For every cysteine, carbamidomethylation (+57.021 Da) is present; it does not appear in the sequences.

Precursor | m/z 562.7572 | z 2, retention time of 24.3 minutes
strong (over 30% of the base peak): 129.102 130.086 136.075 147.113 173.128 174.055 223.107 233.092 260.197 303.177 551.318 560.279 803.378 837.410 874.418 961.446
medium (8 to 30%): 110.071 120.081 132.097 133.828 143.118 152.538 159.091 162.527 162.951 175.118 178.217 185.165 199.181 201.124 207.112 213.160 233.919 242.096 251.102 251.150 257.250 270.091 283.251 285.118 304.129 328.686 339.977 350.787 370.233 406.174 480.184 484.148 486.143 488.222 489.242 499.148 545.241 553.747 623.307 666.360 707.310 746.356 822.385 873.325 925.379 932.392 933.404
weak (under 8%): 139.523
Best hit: YSAGWAADQR
Certainty: confident
Formula: C49H69N15O16
Theoretical neutral mass: 1123.5047 Da
Bonds covered: 9 of 9
Residues the ladder does not order: none
Annotation: 175.118 is y1 | 303.177 is y2 | 489.242 is y4 | 560.279 is y5 | 746.356 is y6 | 803.378 is y7 | 874.418 is y8 | 961.446 is y9 | 251.102 is b2 | 707.310 is b7 | 233.092 is b2-H2O | 304.129 is b3-H2O | 932.392 is b9-H2O | 223.107 is a2 | 553.747 is prec-H2O++ | 136.075 is Y immonium | 159.091 is W immonium

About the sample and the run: The sample derives from Flavobacterium johnsoniae UW101. Experimental condition: strain: UW101; extract: SDS-PAGE gel bands, trypsin digest. The sample was digested using trypsin. For these measurements the instrument was Orbitrap Fusion Lumos.